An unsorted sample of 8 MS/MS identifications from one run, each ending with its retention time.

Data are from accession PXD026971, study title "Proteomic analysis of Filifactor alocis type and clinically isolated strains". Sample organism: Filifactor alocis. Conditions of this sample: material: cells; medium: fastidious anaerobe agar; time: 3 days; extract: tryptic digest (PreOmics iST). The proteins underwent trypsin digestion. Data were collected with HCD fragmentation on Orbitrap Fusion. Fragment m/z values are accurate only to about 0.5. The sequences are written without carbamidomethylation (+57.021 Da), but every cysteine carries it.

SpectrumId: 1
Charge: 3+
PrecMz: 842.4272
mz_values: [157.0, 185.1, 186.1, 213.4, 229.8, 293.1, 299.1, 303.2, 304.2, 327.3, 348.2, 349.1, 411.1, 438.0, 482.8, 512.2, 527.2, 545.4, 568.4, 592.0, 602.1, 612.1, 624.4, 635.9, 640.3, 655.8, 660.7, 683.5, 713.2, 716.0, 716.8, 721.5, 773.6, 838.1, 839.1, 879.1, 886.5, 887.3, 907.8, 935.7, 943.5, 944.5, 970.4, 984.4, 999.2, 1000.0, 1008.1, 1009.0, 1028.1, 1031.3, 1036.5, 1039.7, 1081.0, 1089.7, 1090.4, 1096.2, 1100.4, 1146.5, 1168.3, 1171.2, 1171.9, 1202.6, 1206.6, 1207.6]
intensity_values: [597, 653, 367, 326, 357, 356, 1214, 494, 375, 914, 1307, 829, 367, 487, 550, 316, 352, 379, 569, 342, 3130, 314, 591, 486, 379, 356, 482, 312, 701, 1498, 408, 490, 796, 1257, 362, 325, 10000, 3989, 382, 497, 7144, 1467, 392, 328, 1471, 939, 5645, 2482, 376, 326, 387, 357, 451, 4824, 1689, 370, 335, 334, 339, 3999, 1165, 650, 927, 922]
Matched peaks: {"886.5": "y15++", "943.5": "y16++", "1008.1": "y17++", "1089.7": "y18++ or y9", "1171.2": "y19++", "602.1": "y10++", "716.0": "y12++", "999.2": "y17-H2O++", "348.2": "b3", "838.1": "y14++", "1206.6": "y20++", "773.6": "y13++", "185.1": "b2", "1202.6": "y10", "303.2": "y2", "640.3": "b5", "545.4": "y9++"}
Hits: {"LAYYENPEDLDLGYRPTIVQR": "99%"}
Elution time: 77.8 minutes

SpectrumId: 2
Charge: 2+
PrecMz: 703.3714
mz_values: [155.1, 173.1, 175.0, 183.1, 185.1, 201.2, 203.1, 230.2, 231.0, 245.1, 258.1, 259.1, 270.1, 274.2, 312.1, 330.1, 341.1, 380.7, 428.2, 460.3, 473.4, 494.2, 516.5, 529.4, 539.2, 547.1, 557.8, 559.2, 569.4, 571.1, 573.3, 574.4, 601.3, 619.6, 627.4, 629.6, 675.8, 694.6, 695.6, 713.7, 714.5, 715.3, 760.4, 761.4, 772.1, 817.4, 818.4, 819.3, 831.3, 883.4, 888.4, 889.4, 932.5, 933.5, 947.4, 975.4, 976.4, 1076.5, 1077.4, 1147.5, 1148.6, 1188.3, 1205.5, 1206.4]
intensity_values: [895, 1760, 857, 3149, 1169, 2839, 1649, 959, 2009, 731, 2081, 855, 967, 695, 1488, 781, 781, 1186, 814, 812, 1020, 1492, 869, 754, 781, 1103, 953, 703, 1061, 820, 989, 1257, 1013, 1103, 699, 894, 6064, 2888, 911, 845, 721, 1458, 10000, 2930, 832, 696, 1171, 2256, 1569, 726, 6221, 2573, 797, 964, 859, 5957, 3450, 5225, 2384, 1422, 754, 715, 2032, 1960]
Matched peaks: {"760.4": "y6", "888.4": "y8", "975.4": "y9", "1076.5": "y10", "976.4": "y9 13C", "183.1": "b2-H2O", "761.4": "y6 13C", "889.4": "y8 13C", "1077.4": "y10 13C", "1205.5": "y11", "173.1": "a2", "831.3": "y7", "312.1": "b3-H2O", "715.3": "a8", "380.7": "y6++", "175.0": "y1", "330.1": "b3", "539.2": "y10++", "274.2": "y2"}
Hits: {"VTETSGAPFEIVR": "99%"}
Elution time: 63.5 minutes

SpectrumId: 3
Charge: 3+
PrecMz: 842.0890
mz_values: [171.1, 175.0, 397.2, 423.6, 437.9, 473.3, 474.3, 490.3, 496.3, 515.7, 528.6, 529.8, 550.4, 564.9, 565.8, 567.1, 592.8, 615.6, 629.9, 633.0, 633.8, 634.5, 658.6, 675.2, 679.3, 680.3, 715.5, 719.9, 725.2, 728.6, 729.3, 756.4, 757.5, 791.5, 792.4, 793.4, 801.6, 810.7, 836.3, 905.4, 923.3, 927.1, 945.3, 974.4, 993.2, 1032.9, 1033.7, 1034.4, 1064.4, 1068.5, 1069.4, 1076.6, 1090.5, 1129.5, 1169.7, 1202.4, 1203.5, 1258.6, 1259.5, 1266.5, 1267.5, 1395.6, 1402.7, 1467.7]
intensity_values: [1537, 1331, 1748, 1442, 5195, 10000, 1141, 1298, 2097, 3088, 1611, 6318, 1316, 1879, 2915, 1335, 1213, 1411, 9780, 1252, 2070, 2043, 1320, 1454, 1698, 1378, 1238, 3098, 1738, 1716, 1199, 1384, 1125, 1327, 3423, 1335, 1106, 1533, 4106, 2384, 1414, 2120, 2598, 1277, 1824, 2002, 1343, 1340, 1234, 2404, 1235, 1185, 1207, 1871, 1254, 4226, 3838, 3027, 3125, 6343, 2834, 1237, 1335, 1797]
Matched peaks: {"473.3": "b10++", "629.9": "b13++", "1266.5": "y10", "529.8": "b11++", "437.9": "b9++", "836.3": "prec-H2O+++", "792.4": "y6", "719.9": "b15-H2O++", "1258.6": "b13", "1267.5": "y10 13C", "945.3": "b10", "1068.5": "y8", "905.4": "y7", "496.3": "b5", "633.8": "y10++", "1129.5": "b12", "397.2": "b4", "679.3": "y5", "810.7": "b16++", "923.3": "y16++ or b18++", "567.1": "b6", "793.4": "y6 13C", "175.0": "y1", "550.4": "y4", "1169.7": "y9", "1395.6": "y11", "1069.4": "y8 13C", "1064.4": "y19++", "729.3": "b15++", "801.6": "b16-H2O++"}
Hits: {"SGDHVALGHALAEPTYLLEEM[Oxidation]VR": "99%"}
Elution time: 73.6 minutes

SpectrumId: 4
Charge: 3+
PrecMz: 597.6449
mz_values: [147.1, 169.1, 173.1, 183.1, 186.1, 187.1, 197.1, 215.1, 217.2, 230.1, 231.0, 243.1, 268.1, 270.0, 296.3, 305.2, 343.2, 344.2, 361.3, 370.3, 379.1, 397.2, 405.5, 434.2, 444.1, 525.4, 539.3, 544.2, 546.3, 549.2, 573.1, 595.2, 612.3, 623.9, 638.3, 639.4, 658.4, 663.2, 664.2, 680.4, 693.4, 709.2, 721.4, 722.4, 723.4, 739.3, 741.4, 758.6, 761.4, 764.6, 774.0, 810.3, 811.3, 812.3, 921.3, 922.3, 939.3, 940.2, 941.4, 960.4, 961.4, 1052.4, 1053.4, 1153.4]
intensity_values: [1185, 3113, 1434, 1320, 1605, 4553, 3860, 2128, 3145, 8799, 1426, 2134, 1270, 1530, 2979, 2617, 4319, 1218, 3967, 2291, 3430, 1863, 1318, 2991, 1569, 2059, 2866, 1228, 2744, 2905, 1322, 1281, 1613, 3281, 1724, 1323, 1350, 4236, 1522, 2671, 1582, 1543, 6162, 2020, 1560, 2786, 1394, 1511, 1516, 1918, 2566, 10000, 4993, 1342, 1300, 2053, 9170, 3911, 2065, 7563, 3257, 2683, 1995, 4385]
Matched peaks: {"810.3": "y7", "939.3": "y8", "230.1": "b2", "721.4": "b7-H2O", "811.3": "y7 13C", "1153.4": "y10", "343.2": "b3", "663.2": "y6", "940.2": "y8 13C", "434.2": "y4", "549.2": "y5", "539.3": "b5", "739.3": "b7", "1052.4": "y9", "305.2": "y3", "922.3": "y8-NH3", "1053.4": "y9 13C", "638.3": "b6", "664.2": "y6 13C", "921.3": "y8-H2O", "147.1": "y1"}
Hits: {"TQIPVVTLEFNDEGTK": "99%"}
Elution time: 80.8 minutes

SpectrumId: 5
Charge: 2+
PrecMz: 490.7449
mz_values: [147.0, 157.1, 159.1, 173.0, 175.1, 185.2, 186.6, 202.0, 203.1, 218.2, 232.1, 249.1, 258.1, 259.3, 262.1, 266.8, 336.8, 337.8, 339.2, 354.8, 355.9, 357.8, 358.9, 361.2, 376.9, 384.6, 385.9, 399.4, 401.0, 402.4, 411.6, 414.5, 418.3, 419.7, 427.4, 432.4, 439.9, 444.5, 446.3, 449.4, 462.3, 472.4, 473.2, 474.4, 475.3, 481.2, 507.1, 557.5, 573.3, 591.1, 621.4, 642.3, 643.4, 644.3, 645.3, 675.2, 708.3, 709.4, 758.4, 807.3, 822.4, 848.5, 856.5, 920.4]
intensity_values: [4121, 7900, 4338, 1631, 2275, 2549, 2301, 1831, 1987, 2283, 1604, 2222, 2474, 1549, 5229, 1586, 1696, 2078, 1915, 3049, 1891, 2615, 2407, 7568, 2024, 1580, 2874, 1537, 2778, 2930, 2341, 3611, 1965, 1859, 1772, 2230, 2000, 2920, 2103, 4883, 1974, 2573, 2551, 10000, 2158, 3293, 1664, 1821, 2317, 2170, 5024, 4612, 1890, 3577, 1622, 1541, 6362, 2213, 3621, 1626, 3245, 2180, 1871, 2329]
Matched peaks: {"474.4": "y4", "157.1": "y1-H2O", "361.2": "y3", "708.3": "y6", "262.1": "y2", "621.4": "y5", "159.1": "b2", "822.4": "y7", "354.8": "y6++", "175.1": "y1", "709.4": "y6 13C", "475.3": "y4 13C", "507.1": "b5"}
Hits: {"ASNSM[Oxidation]IVSR": "99%"}
Elution time: 25.6 minutes

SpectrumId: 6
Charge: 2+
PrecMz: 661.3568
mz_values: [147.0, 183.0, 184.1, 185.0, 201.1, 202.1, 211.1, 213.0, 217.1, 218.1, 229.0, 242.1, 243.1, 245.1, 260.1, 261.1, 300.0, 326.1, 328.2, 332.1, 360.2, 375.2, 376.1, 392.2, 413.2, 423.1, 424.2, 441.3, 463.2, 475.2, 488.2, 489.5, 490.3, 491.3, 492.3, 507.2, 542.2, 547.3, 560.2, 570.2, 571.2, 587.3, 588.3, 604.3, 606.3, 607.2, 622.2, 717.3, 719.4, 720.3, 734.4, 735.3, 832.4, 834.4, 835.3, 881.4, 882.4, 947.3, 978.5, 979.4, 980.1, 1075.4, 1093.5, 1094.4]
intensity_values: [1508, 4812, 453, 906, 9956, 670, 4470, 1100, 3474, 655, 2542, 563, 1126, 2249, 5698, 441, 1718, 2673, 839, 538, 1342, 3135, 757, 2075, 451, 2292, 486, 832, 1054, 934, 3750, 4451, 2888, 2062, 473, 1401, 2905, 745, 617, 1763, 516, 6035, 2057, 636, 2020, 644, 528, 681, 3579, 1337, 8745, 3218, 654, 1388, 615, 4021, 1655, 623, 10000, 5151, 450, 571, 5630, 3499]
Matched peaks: {"978.5": "y8", "201.1": "a2", "734.4": "y6", "587.3": "y5", "260.1": "y2", "1093.5": "y9", "979.4": "y8 13C", "211.1": "b2-H2O", "881.4": "y7", "488.2": "y4", "1094.4": "y9 13C", "375.2": "y3", "326.1": "b3-H2O", "229.0": "b2", "423.1": "b4-H2O", "570.2": "b5-H2O", "882.4": "y7 13C", "147.0": "y1", "834.4": "b7", "243.1": "y2-NH3", "441.3": "y7++ or b4", "376.1": "y3 13C", "547.3": "y9++", "947.3": "b8", "560.2": "a5", "835.3": "b7 13C", "1075.4": "y9-H2O", "242.1": "y2-H2O", "424.2": "b4-H2O 13C", "413.2": "a4"}
Hits: {"EVDPFFVIDLK": "99%"}
Elution time: 99.2 minutes

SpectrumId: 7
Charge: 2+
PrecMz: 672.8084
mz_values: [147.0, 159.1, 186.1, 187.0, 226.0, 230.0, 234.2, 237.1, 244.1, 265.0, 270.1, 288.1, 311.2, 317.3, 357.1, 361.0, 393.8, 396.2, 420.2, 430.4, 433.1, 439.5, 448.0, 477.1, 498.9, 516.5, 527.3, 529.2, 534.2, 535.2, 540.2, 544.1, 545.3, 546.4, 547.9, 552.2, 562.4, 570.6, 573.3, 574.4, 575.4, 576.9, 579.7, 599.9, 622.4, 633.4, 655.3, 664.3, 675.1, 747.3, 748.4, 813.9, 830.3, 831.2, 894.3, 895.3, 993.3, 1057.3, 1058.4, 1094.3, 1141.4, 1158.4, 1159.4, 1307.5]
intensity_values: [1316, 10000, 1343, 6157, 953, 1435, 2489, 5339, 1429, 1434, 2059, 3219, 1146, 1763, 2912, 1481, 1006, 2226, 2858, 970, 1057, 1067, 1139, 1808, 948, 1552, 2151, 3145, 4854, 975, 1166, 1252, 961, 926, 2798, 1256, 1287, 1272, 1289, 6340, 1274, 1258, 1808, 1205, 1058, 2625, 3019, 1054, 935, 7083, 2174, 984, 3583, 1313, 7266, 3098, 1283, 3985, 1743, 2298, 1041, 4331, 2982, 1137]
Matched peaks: {"159.1": "a2", "894.3": "y8", "747.3": "y7", "187.0": "b2", "534.2": "y5", "1158.4": "y10", "1057.3": "y9", "288.1": "b3", "529.2": "y9++", "895.3": "y8 13C", "1159.4": "y10 13C", "420.2": "y4", "633.4": "y6", "234.2": "y2", "1094.3": "b10-NH3", "748.4": "y7 13C", "270.1": "b3-H2O", "579.7": "y10++", "317.3": "y6++", "1058.4": "y9 13C", "147.0": "y1", "448.0": "y8++", "433.1": "b4-H2O", "1141.4": "y10-NH3", "535.2": "y5 13C"}
Hits: {"SVTYM[Oxidation]NVNGESK": "99%"}
Elution time: 30.4 minutes

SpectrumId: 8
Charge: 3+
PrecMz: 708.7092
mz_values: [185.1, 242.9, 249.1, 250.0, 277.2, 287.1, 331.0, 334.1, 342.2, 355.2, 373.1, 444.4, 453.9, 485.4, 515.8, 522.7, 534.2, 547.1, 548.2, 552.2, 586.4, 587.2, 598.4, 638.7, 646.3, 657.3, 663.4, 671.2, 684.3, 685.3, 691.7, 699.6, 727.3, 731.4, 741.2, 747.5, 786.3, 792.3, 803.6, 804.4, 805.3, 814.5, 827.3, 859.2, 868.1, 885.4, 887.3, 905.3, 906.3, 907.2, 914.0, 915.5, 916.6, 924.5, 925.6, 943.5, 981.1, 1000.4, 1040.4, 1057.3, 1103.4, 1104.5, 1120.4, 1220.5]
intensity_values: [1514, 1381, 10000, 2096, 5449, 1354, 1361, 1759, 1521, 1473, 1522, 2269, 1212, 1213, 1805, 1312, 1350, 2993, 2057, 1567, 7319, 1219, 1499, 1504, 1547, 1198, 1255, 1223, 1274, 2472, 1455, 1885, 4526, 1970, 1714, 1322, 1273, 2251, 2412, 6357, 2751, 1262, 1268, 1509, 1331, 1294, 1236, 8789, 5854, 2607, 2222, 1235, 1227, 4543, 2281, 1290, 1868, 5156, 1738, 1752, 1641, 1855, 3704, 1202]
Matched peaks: {"249.1": "a2", "905.3": "y9", "804.4": "y8", "906.3": "y9 13C", "277.2": "b2", "924.5": "y17++", "1120.4": "b9", "547.1": "y5", "805.3": "y8 13C", "803.6": "y15++", "646.3": "y6", "331.0": "y3", "868.1": "y16++", "747.5": "y7", "786.3": "y8-H2O"}
Hits: {"YLLENKEETVTGTVSELAK": "99%"}
Elution time: 67.8 minutes